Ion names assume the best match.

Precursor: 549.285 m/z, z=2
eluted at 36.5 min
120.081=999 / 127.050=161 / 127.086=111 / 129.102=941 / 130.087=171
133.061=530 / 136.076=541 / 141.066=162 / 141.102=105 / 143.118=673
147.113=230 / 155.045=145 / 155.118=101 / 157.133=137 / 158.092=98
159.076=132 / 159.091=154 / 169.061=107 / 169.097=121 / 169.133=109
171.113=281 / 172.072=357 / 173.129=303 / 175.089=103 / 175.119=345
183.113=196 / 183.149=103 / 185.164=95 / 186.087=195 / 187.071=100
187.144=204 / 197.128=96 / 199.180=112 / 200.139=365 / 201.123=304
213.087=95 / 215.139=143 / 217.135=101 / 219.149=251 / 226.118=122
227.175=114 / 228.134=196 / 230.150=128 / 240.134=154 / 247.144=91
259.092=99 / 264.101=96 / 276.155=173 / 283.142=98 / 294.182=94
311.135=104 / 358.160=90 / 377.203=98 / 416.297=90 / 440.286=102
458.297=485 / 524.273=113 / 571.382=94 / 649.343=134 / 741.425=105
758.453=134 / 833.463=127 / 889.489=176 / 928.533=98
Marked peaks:
  276.155 y2 +KE
  377.203 y3 +T
  524.273 y4 +F
  172.072 b2 +GN
  155.045 b2-NH3
  311.135 b4-NH3
  120.081 immonium F
Top candidate: GNVGFVFTKE
Posterior probability: 0.60
Next best: another sequence or form (0.40)

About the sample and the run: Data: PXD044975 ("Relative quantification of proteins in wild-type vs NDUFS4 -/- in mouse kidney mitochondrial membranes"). Sample species: Mus musculus. Kidney mitochondrial membranes (20 µg) digested with trypsin in 0.5% deoxycholate for 48 h; deoxycholate removed by ethyl acetate extraction; nano C18 reverse-phase LC, 84 min gradient; Q Exactive Plus, HCD top-10 DDA, label-free. Conditions of this sample: material: kidney mitochondrial membranes; genotype: wild type; health: healthy; time: age 4-5 weeks. Proteins were digested with trypsin. Ions fragmented via HCD.